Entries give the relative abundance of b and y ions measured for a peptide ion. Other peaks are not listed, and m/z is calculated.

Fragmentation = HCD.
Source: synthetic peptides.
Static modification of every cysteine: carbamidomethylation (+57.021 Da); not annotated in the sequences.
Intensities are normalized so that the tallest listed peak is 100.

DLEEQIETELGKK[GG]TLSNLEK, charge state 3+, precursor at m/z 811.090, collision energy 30
147.113 7 y1
229.118 76 b2
276.155 5 y2
358.161 38 b3
389.239 5 y3
487.203 18 b4
503.282 6 y4
523.796 3 y8++
587.843 3 y9++
590.314 16 y5
615.262 16 b5
616.354 19 y10++
672.896 17 y11++
703.398 8 y6
737.417 12 y12++
787.941 44 y13++
804.446 15 y7
852.462 100 y14++
857.389 3 b7
909.004 91 y15++
958.436 2 b8
973.034 68 y16++
1037.555 92 y17++
1046.584 12 y8
1102.076 89 y18++
1174.679 3 y9
1231.700 13 y10
1344.785 4 y11
1574.875 3 y13

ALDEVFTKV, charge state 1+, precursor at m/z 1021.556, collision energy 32
185.128 8 b2
246.181 34 y2
300.155 42 b3
347.229 30 y3
429.198 100 b4
494.297 62 y4
528.266 59 b5
593.366 21 y5
675.335 16 b6
722.408 12 y6
776.383 20 b7

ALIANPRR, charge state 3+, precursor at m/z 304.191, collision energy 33
175.119 68 y1
185.128 28 b2
214.640 19 y3++
271.662 13 y4++
307.180 62 y5++
363.722 100 y6++
420.264 13 y7++
428.273 20 y3
542.316 12 y4
613.353 29 y5

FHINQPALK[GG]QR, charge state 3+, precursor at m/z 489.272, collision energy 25
175.119 5 y1
273.161 4 y3++
285.135 22 b2
303.178 22 y2
320.664 20 b5++
329.703 11 y4++
369.190 29 b6++
398.219 10 b3
404.709 17 b7++
413.748 48 y6++
461.251 5 b8++
512.262 9 b4
534.799 2 y8++
545.315 62 y3
582.320 3 b9++
591.341 6 y9++
640.320 88 b5
658.399 100 y4
659.871 4 y10++
729.437 24 y5
808.410 21 b7
826.489 33 y6
921.494 6 b8

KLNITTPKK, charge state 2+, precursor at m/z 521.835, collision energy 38
147.113 41 y1
242.186 10 b2
275.208 18 y2
356.229 6 b3
372.261 100 y3
457.787 4 y8++
469.313 8 b4
473.308 16 y4
570.361 4 b5
574.356 24 y5
671.409 14 b6
687.440 14 y6
801.483 53 y7
914.567 35 y8

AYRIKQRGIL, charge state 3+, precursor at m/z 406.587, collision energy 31
132.102 36 y1
391.209 19 b3
458.309 7 y4
458.777 5 b7++
487.288 62 b8++
492.327 27 y8++
504.293 4 b4
543.830 19 b9++
573.859 100 y9++
586.367 32 y5
632.388 6 b5
714.462 14 y6
827.546 5 y7

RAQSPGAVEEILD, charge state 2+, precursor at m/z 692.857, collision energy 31
247.129 34 y2
334.677 7 b7++
356.204 6 b3
360.213 3 y3
384.212 22 b8++
443.236 13 b4
448.733 38 b9++
513.254 43 b10++
569.796 9 b11++
597.310 2 b6
626.338 1 b12++
668.347 29 b7
767.416 38 b8
896.458 25 b9
942.478 1 y9
1025.501 100 b10
1138.585 45 b11

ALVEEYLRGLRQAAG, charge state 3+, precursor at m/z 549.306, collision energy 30
185.128 18 b2
284.197 2 b3
552.817 5 y10++
617.339 16 y11++
672.379 1 y7
681.860 56 y12++
731.394 100 y13++
787.936 4 y14++

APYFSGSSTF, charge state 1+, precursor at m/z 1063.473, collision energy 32
166.086 5 y1
169.097 74 b2
267.134 15 y2
332.160 100 b3
354.166 3 y3
441.198 2 y4
479.229 41 b4
498.219 2 y5
566.261 17 b5
585.251 7 y6
623.282 9 b6
710.314 6 b7
732.320 6 y7
797.346 2 b8
898.394 1 b9
992.436 5 y9

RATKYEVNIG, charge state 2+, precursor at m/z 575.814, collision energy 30
189.123 29 y2
303.166 18 y3
329.193 18 b3
375.201 12 b6++
402.235 6 y4
424.735 76 b7++
457.288 15 b4
481.756 88 b8++
538.298 100 b9++
620.352 18 b5
749.394 62 b6
848.462 68 b7
962.505 47 b8

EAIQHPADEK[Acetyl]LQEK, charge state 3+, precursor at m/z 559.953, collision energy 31
147.113 16 y1
201.087 12 b2
259.153 6 y4++
276.155 26 y2
344.205 10 y5++
404.214 26 y3
408.727 1 y6++
517.298 80 y4
550.285 44 y9++
579.289 3 b5
618.815 53 y10++
682.844 17 y11++
687.404 36 y5
739.386 33 y12++
774.904 15 y13++
816.446 19 y6
931.473 21 y7
991.448 10 b9
1002.510 13 y8
1099.563 100 y9
1236.622 6 y10

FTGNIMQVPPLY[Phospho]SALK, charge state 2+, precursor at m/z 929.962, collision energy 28
147.113 1 y1
249.123 2 b2
418.266 2 y4
420.188 5 b4
533.272 8 b5
534.280 2 y9++
661.296 3 y5
664.312 3 b6
774.380 2 y6
792.371 4 b7
871.432 5 y7
891.439 9 b8
968.485 100 y8
1067.554 12 y9
1326.653 13 y11
1439.737 2 y12